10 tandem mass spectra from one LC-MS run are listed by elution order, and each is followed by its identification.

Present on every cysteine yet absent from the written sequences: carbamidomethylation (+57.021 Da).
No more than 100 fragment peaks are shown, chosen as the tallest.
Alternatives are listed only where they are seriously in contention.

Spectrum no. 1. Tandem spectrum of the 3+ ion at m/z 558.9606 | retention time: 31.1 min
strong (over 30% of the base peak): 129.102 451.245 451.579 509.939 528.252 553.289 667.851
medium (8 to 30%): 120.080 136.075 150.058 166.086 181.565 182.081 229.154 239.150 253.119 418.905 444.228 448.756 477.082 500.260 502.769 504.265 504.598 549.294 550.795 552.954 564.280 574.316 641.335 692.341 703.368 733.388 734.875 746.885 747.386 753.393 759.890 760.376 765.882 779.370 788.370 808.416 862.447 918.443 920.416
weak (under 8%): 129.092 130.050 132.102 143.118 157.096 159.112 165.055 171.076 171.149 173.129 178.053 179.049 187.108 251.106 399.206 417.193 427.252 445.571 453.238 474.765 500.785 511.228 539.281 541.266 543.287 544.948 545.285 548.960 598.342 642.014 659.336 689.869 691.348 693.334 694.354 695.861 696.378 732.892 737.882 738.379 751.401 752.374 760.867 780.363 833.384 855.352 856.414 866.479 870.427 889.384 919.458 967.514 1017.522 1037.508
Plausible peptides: {"RQNEIVRSPRDASF": 0.99}
Order not fixed by the main ion series: V6-R7, P9-A12
Identified fragments: 166.086 -> y1 | 253.119 -> y2 | 692.341 -> y6 | 779.370 -> y7 | 574.316 -> y10(2+) | 695.861 -> y12(2+) | 759.890 -> y13(2+) | 399.206 -> b3 | 528.252 -> b4 | 641.335 -> b5 | 448.756 -> b7(2+) | 918.443 -> y8-NH3 | 1017.522 -> y9-NH3 | 511.228 -> b4-NH3 | 667.851 -> b11-NH3(2+) | 703.368 -> b12-NH3(2+) | 746.885 -> b13-NH3(2+) | 500.260 -> a4 | 552.954 -> precursor-H2O(3+) | 553.289 -> precursor-NH3(3+) | 120.080 -> F immonium | 747.386 -> b13-NH3(2+) 13C

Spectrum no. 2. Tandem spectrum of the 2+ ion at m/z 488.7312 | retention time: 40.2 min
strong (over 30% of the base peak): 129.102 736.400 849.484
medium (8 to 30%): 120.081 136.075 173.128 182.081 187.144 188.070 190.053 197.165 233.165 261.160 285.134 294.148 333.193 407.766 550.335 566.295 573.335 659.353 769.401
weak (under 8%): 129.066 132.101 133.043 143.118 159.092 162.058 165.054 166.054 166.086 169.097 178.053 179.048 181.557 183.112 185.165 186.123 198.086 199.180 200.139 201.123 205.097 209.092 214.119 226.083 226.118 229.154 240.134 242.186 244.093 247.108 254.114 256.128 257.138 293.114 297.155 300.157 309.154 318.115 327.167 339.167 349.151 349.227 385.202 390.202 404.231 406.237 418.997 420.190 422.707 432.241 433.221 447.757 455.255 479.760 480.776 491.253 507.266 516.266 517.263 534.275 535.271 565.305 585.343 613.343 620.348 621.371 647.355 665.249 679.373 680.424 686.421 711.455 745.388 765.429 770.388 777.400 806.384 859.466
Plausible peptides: {"(+42.01)-M(+15.99)QPASAKW": 0.90}
Order not fixed by the main ion series: P3-S5
Identified fragments: 205.097 -> y1 | 333.193 -> y2 | 404.231 -> y3 | 659.353 -> y6 | 190.053 -> b1 | 318.115 -> b2 | 769.401 -> y7-H2O | 770.388 -> y7-NH3 | 385.202 -> y7-H2O(2+) | 254.114 -> b2-CH4SO | 162.058 -> a1 | 159.092 -> W immonium

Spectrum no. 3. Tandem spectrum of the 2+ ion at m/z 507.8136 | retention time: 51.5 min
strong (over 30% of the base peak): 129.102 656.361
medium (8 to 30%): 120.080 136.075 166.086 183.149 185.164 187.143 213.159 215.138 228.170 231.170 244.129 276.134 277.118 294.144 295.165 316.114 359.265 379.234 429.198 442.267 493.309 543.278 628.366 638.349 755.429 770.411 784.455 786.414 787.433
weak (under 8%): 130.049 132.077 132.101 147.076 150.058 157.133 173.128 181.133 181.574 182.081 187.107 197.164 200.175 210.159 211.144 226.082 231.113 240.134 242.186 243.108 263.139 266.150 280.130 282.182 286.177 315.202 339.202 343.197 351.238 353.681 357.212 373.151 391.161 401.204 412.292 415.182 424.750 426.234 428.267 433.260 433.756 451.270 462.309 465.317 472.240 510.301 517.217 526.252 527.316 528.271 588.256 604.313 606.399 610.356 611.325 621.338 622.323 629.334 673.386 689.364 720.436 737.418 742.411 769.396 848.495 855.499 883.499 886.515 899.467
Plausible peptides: {"KVEDAIKVL": 0.99}
Order not fixed by the main ion series: none
Identified fragments: 132.101 -> y1 | 231.170 -> y2 | 359.265 -> y3 | 886.515 -> y8 | 228.170 -> b2 | 357.212 -> b3 | 472.240 -> b4 | 543.278 -> b5 | 656.361 -> b6 | 784.455 -> b7 | 442.267 -> b8(2+) | 213.159 -> y2-H2O | 210.159 -> b2-H2O | 211.144 -> b2-NH3 | 339.202 -> b3-H2O | 526.252 -> b5-NH3 | 263.139 -> b5-H2O(2+) | 638.349 -> b6-H2O | 433.260 -> b8-H2O(2+) | 433.756 -> b8-NH3(2+) | 200.175 -> a2 | 628.366 -> a6 | 316.114 -> int EDA | 412.292 -> int AIKV | 415.182 -> int VEDA | 429.198 -> int EDAI
Likely also present: KVPPAINQF, charge 2, m/z 507.29; its peaks: 166.086 -> y1 | 294.144 -> y2 | 493.309 -> b5 | 606.399 -> b6 | 689.364 -> y6 | 720.436 -> b7 | 786.414 -> y7 | 848.495 -> b8

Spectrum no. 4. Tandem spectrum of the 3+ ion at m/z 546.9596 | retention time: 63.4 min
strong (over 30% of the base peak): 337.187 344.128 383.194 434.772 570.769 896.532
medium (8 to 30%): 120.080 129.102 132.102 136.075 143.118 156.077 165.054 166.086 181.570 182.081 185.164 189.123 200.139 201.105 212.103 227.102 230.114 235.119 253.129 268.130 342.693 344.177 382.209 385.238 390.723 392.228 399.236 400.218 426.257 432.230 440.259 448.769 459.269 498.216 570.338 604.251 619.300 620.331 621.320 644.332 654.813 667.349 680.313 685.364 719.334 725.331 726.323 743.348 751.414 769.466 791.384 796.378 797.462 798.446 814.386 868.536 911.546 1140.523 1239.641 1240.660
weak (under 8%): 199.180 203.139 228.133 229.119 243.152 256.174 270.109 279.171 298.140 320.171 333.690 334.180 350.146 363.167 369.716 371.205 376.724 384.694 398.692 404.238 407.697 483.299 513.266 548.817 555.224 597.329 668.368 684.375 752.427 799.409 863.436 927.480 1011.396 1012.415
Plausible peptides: {"VRDAKNLVPMDPNGL": 0.99}
Order not fixed by the main ion series: V1-R2, A4-K5, P9-D11, P12-N13
Identified fragments: 132.102 -> y1 | 189.123 -> y2 | 400.218 -> y4 | 743.348 -> y7 | 256.174 -> b2 | 371.205 -> b3 | 570.338 -> b5 | 684.375 -> b6 | 342.693 -> b6(2+) | 797.462 -> b7 | 399.236 -> b7(2+) | 896.532 -> b8 | 448.769 -> b8(2+) | 1239.641 -> b11 | 620.331 -> b11(2+) | 382.209 -> y4-H2O | 383.194 -> y4-NH3 | 498.216 -> y5-NH3 | 725.331 -> y7-H2O | 726.323 -> y7-NH3 | 120.080 -> b2-NH3(2+) | 667.349 -> b6-NH3 | 333.690 -> b6-H2O(2+) | 334.180 -> b6-NH3(2+) | 390.723 -> b7-NH3(2+) | 440.259 -> b8-NH3(2+) | 769.466 -> a7 | 868.536 -> a8 | 344.128 -> int PMD | 555.224 -> int PMDPN

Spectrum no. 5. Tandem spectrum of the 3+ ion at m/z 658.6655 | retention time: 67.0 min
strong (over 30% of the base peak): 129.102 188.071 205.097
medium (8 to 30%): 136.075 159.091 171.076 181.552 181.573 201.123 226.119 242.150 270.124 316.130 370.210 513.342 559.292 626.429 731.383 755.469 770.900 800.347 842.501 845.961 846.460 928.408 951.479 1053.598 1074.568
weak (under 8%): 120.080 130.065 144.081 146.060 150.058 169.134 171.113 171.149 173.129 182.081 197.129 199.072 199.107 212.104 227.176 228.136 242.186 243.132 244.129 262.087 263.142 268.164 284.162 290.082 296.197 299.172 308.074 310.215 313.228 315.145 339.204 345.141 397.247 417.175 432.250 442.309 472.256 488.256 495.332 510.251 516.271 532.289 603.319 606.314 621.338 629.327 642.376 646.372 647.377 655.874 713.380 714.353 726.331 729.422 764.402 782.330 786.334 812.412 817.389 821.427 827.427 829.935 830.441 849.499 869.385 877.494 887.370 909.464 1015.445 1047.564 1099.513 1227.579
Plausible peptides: {"ISIKAIESPNKEDDTQW": 0.99}
Order not fixed by the main ion series: I1-S2, I3-K4, P9-N10, K11-E12
Identified fragments: 205.097 -> y1 | 201.123 -> b2 | 442.309 -> b4 | 513.342 -> b5 | 626.429 -> b6 | 755.469 -> b7 | 842.501 -> b8 | 1053.598 -> b10 | 655.874 -> b12(2+) | 713.380 -> b13(2+) | 770.900 -> b14(2+) | 821.427 -> b15(2+) | 315.145 -> y2-H2O | 316.130 -> y2-NH3 | 417.175 -> y3-NH3 | 296.197 -> b3-H2O | 495.332 -> b5-H2O | 812.412 -> b15-H2O(2+) | 173.129 -> a2 | 345.141 -> int DTQ | 159.091 -> W immonium

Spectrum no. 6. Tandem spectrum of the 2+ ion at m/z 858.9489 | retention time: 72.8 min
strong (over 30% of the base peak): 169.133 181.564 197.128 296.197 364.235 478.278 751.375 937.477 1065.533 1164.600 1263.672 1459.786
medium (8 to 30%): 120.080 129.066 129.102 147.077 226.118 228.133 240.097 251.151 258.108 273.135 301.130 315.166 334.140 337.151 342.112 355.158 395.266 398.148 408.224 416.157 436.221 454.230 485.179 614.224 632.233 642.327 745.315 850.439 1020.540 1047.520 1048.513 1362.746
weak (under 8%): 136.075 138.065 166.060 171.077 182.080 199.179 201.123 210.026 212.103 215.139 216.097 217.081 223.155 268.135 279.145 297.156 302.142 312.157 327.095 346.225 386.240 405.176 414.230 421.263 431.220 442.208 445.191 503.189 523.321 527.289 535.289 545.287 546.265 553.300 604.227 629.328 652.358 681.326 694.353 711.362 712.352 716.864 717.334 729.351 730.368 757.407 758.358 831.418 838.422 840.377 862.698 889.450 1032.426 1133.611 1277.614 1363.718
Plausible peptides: {"EQPVVVQSVGTDGRVF": 0.99}
Order not fixed by the main ion series: E1-Q2, T11-D12, G13-F16
Identified fragments: 478.278 -> y4 | 694.353 -> y6 | 751.375 -> y7 | 850.439 -> y8 | 937.477 -> y9 | 1065.533 -> y10 | 1164.600 -> y11 | 1263.672 -> y12 | 1362.746 -> y13 | 1459.786 -> y14 | 258.108 -> b2 | 355.158 -> b3 | 454.230 -> b4 | 553.300 -> b5 | 1047.520 -> y10-H2O | 1048.513 -> y10-NH3 | 240.097 -> b2-H2O | 337.151 -> b3-H2O | 436.221 -> b4-H2O | 535.289 -> b5-H2O | 169.133 -> int PV-CO | 197.128 -> int PV | 216.097 -> int QS | 217.081 -> int TD | 226.118 -> int QP | 228.133 -> int VQ | 296.197 -> int PVV | 297.156 -> int VQS-H2O | 315.166 -> int VQS | 395.266 -> int PVVV | 523.321 -> int PVVVQ | 120.080 -> F immonium

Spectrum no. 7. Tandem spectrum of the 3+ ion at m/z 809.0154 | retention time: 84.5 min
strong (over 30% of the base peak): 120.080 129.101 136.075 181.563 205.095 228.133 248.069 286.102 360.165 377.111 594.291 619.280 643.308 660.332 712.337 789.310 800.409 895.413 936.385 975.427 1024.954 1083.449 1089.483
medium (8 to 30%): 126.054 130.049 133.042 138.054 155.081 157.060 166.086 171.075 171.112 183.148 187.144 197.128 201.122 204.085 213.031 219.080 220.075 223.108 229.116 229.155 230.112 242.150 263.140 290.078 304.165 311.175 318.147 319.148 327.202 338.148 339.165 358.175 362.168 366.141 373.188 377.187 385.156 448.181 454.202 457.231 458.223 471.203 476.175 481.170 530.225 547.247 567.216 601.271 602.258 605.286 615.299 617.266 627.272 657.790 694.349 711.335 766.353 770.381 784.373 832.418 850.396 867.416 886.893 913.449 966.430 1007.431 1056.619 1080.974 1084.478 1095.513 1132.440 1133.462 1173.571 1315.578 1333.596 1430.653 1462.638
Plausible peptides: {"SCEVCPGREGPIFFGDEQHGF": 0.99}
Order not fixed by the main ion series: S1-C2, P6-G10, P11-I12, G15-D16, E17-Q18
Identified fragments: 166.086 -> y1 | 223.108 -> y2 | 360.165 -> y3 | 617.266 -> y5 | 789.310 -> y7 | 936.385 -> y8 | 1083.449 -> y9 | 895.413 -> y16(2+) | 975.427 -> y17(2+) | 1024.954 -> y18(2+) | 1089.483 -> y19(2+) | 248.069 -> b2 | 377.111 -> b3 | 476.175 -> b4 | 1132.440 -> b10 | 205.095 -> y2-H2O | 886.893 -> y16-NH3(2+) | 966.430 -> y17-H2O(2+) | 1080.974 -> y19-NH3(2+) | 220.075 -> a2 | 448.181 -> a4 | 120.080 -> F immonium | 133.042 -> C(cam) immonium

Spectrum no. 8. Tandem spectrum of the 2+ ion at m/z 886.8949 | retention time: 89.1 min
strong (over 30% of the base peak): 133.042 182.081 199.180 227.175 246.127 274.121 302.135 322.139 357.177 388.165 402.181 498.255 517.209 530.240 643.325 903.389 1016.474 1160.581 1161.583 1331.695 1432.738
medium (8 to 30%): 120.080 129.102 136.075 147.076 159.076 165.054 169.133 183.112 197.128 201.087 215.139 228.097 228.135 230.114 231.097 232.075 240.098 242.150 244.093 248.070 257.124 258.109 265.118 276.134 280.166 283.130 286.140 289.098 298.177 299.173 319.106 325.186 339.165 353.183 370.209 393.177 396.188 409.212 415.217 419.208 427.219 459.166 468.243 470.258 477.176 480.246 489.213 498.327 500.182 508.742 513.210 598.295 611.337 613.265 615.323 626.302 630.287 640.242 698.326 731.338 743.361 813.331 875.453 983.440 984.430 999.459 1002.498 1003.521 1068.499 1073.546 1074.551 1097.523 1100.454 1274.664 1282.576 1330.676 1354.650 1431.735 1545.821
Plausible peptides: {"CINELTGDIVSCAGTY": 0.99}
Order not fixed by the main ion series: C1-I2, G7-D8, V10-G14
Identified fragments: 182.081 -> y1 | 283.130 -> y2 | 274.121 -> b2 | 388.165 -> b3 | 517.209 -> b4 | 630.287 -> b5 | 731.338 -> b6 | 903.389 -> b8 | 1016.474 -> b9 | 265.118 -> y2-H2O | 322.139 -> y3-H2O | 393.177 -> y4-H2O | 640.242 -> y6-H2O | 500.182 -> b4-NH3 | 613.265 -> b5-NH3 | 999.459 -> b9-NH3 | 1097.523 -> b10-H2O | 133.042 -> a1 | 246.127 -> a2 | 489.213 -> a4 | 230.114 -> int AGT | 286.140 -> int GDI | 289.098 -> int CAG | 319.106 -> int SCA | 339.165 -> int INE-H2O | 357.177 -> int INE | 415.217 -> int DIVS | 470.258 -> int INEL | 136.075 -> Y immonium

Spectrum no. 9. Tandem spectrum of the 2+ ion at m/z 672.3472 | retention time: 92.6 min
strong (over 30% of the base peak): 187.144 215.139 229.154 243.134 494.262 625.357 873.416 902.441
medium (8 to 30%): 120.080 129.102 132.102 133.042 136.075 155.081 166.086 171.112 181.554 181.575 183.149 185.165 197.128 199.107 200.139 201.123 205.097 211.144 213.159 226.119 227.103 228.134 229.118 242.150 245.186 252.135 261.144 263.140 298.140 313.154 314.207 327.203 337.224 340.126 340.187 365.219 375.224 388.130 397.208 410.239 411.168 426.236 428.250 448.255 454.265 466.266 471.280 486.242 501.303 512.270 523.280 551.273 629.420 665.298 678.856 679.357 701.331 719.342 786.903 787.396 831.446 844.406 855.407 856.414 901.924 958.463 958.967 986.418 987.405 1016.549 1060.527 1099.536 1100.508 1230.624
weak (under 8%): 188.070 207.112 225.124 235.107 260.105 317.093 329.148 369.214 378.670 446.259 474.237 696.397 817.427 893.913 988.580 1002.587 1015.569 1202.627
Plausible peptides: {"TLVCSSAPGPLEL": 0.99}
Order not fixed by the main ion series: T1-L2, P8-G9, P10-L11
Identified fragments: 132.102 -> y1 | 261.144 -> y2 | 471.280 -> y4 | 625.357 -> y6 | 696.397 -> y7 | 215.139 -> b2 | 314.207 -> b3 | 474.237 -> b4 | 719.342 -> b7 | 873.416 -> b9 | 243.134 -> y2-H2O | 197.128 -> b2-H2O | 701.331 -> b7-H2O | 855.407 -> b9-H2O | 187.144 -> a2 | 226.119 -> int APG | 252.135 -> int PGP | 340.187 -> int PLE | 365.219 -> int PGPL | 397.208 -> int GPLE | 494.262 -> int PGPLE | 133.042 -> C(cam) immonium

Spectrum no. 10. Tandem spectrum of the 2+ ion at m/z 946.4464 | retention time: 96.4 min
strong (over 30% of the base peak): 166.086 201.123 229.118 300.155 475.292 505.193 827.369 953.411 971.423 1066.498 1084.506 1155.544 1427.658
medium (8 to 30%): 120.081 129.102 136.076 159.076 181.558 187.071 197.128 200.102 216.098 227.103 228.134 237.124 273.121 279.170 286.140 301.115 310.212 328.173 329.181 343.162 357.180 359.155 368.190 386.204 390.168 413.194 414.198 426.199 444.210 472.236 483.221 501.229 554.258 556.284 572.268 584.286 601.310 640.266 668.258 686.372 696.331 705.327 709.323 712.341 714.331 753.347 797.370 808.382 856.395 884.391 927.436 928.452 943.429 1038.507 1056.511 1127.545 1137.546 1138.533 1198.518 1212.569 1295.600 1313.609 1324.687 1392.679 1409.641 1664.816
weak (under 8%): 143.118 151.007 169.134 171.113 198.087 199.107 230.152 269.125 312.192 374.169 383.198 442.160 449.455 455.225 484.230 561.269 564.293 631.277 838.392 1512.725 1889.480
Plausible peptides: {"DIAFHQDGSLAGTGGLDAF": 0.99}
Order not fixed by the main ion series: D1-I2, F4-H5, L16-D17
Identified fragments: 166.086 -> y1 | 237.124 -> y2 | 808.382 -> y9 | 229.118 -> b2 | 300.155 -> b3 | 584.286 -> b5 | 712.341 -> b6 | 827.369 -> b7 | 884.391 -> b8 | 971.423 -> b9 | 1084.506 -> b10 | 1155.544 -> b11 | 1212.569 -> b12 | 1313.609 -> b13 | 1427.658 -> b15 | 714.331 -> b15(2+) | 561.269 -> y6-H2O | 953.411 -> b9-H2O | 1066.498 -> b10-H2O | 1295.600 -> b13-H2O | 1409.641 -> b15-H2O | 705.327 -> b15-H2O(2+) | 201.123 -> a2 | 856.395 -> a8 | 943.429 -> a9 | 1056.511 -> a10 | 1127.545 -> a11 | 143.118 -> int GL-CO | 159.076 -> int GT | 171.113 -> int GL | 187.071 -> int DA | 198.087 -> int GTG-H2O | 216.098 -> int GTG | 228.134 -> int GGL | 273.121 -> int GTGG | 286.140 -> int GLD | 301.115 -> int QDG | 329.181 -> int GSLA | 343.162 -> int GGLD | 357.180 -> int GLDA | 413.194 -> int FHQ | 484.230 -> int AFHQ | 120.081 -> F immonium

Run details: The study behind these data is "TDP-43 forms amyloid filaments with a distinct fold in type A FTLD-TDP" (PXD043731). Taxon: Homo sapiens. The proteins were cleaved with chymotrypsin. The instrument was Orbitrap Eclipse, and the fragmentation method was HCD.